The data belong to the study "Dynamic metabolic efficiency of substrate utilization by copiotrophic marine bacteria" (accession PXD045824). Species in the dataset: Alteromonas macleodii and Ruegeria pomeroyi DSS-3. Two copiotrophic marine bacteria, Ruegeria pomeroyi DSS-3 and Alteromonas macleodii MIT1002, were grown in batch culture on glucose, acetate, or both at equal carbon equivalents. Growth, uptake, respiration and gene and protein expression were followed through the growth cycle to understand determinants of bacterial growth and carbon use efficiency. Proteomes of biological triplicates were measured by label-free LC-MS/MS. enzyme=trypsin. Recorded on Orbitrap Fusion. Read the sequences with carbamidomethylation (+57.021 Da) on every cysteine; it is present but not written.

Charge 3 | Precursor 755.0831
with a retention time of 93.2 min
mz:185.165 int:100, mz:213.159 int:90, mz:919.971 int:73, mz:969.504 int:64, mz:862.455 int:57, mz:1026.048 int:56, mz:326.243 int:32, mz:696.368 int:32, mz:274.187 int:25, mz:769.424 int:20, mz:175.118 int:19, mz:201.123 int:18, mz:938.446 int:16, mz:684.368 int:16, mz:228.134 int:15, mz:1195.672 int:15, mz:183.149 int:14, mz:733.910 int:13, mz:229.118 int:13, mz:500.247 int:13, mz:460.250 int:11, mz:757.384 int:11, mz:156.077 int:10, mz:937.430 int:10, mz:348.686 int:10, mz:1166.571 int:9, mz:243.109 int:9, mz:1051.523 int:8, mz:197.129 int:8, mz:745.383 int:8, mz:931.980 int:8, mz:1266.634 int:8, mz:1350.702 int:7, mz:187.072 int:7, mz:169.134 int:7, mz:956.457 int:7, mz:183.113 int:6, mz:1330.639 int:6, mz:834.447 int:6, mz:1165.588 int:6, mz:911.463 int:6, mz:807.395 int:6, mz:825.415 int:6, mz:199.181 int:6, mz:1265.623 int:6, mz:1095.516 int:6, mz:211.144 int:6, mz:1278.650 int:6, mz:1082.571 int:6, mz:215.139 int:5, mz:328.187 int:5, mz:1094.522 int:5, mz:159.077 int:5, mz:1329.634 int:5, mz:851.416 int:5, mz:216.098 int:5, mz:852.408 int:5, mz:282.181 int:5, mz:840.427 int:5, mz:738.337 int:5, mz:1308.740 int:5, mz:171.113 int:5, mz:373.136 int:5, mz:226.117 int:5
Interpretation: VILVDGEAVGAINRVPAEGEVR, probability 99%
Precursor error: -2.5 ppm; Intensity explained: 70%; Backbone bonds with an ion: 11 of 21; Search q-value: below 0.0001; Protein: Glutathione synthetase (gshB, Q5LWE1); Protein positions: 209-230; Organism: Ruegeria pomeroyi; Measured neutral mass: 2262.227 Da; Order taken from the database: V1-I2, G6-E7, G10-V15, P16-E18, G19-E20
Interpreted peaks:
159.077: int(GE-CO)
169.134: int(VP-CO)
171.113: int(AV)
175.118: y(1)
185.165: a(2)
187.072: int(GE)
197.129: int(VP)
201.123: int(EV-CO)
213.159: b(2)
228.134: int(IN)
229.118: int(EV)
274.187: y(2)
326.243: b(3)
328.187: int(LVD)
373.136: int(DGEA)
460.250: y(4)
684.368: y(13)²⁺
733.910: y(14)²⁺
757.384: y(7)
769.424: y(15)²⁺
862.455: y(17)²⁺
911.463: y(18)-NH3²⁺
919.971: y(18)²⁺
969.504: y(19)²⁺
1026.048: y(20)²⁺
1350.702: y(13)-NH3